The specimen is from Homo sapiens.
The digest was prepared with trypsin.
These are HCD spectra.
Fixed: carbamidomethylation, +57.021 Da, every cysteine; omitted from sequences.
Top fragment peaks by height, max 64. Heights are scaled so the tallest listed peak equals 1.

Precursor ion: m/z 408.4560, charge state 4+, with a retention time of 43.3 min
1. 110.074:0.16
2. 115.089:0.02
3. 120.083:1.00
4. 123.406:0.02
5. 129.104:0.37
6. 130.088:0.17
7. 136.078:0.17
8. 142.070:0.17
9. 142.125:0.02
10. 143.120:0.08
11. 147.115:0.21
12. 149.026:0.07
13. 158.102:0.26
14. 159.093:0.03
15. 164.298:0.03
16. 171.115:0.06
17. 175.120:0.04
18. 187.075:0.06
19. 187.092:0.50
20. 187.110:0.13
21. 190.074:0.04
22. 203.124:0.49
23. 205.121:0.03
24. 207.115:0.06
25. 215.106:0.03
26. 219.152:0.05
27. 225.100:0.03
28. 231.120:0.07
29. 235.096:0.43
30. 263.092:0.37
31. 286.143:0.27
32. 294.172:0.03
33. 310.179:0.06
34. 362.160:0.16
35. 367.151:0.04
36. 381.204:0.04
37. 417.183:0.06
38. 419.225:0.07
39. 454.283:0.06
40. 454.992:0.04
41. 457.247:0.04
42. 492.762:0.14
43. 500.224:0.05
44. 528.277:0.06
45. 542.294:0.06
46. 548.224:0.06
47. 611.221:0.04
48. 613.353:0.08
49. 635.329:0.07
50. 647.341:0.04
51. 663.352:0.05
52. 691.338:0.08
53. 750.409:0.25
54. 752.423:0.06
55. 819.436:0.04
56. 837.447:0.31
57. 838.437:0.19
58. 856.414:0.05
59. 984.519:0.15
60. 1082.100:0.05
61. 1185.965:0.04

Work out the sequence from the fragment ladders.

Precursor neutral mass is 1629.795 Da (m/z 408.4560, charge state 4+).

From the C-terminus, the y series, with water plus one proton (19.018) as its origin:
y1 147.115: +128.097 = K
y2 310.179: +163.064 = Y
y3 457.247: +147.068 = F
y4 613.353: +156.106 = R
y5 750.409: +137.056 = H
y6 837.447: +87.038 = S
y7 984.519: +147.072 = F
Delta (MH+ - last y): 646.28 = a gap, left open

b ladder from the N-terminus, baseline proton = 1.007:
b2 263.092: +262.085 = a gap (could be D + F, or M + M, in either order)
b3 362.160: +99.068 = V
b? 548.224: +186.064 = a gap (could be W, or A + D, or E + G, in either order)

The complement of y 984.519 lies 99.07 from b 548.224: V

What the steps support is <262.085>V<186.064>VFSHRFYK; they leave the rest open.

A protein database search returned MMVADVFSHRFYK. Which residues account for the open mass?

Gap 262.085 -> MM (262.081)
Gap 186.064 -> AD (186.064)
Total: 1629.780 Da calculated, 1629.795 Da from the precursor.

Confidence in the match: 99%
Identified fragments:
m/z 110.074: imm H
m/z 120.083: imm F
m/z 129.104: y1-H2O
m/z 130.088: y1-NH3
m/z 136.078: imm Y
m/z 143.120: internal-VA-CO
m/z 147.115: y1
m/z 171.115: internal-VA
m/z 187.075: internal-AD
m/z 187.110: internal-DV-CO
m/z 203.124: internal-MV-CO
m/z 205.121: y4^3
m/z 215.106: internal-DV
m/z 225.100: internal-SH
m/z 231.120: internal-MV
m/z 235.096: a2
m/z 263.092: b2
m/z 286.143: internal-VAD
m/z 294.172: internal-HR
m/z 310.179: y2
m/z 362.160: b3
m/z 381.204: internal-SHR
m/z 417.183: internal-MVAD
m/z 419.225: y6^2
m/z 457.247: y3
m/z 492.762: y7^2
m/z 528.277: internal-FSHR
m/z 542.294: y8^2
m/z 548.224: b5
m/z 613.353: y4
m/z 635.329: y10^2
m/z 750.409: y5
m/z 819.436: y6-H2O
m/z 837.447: y6
m/z 984.519: y7